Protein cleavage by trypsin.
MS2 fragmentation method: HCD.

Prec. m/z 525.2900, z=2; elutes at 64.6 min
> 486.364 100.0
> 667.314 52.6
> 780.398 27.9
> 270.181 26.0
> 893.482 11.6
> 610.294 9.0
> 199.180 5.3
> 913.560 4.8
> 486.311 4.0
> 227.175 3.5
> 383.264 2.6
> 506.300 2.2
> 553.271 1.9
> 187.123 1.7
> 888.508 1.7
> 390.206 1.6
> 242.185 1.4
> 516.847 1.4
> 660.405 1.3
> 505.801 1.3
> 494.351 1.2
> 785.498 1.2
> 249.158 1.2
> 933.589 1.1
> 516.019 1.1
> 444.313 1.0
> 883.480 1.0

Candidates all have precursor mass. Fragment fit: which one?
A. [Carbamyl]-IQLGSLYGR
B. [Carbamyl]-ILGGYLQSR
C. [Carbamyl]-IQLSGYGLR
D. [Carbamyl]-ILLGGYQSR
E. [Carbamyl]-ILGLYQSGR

D, peptide [Carbamyl]-ILLGGYQSR. The b and y ion matches total 1 for A, 4 for B, 1 for C, 8 for D and 4 for E.

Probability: 99%
Assignments: 199.180 = internal LL-CO | 227.175 = internal LL | 242.185 = a2+ | 270.181 = b2+ | 383.264 = b3+ | 390.206 = y3+ | 553.271 = y4+ | 610.294 = y5+ | 667.314 = y6+ | 780.398 = y7+ | 893.482 = y8+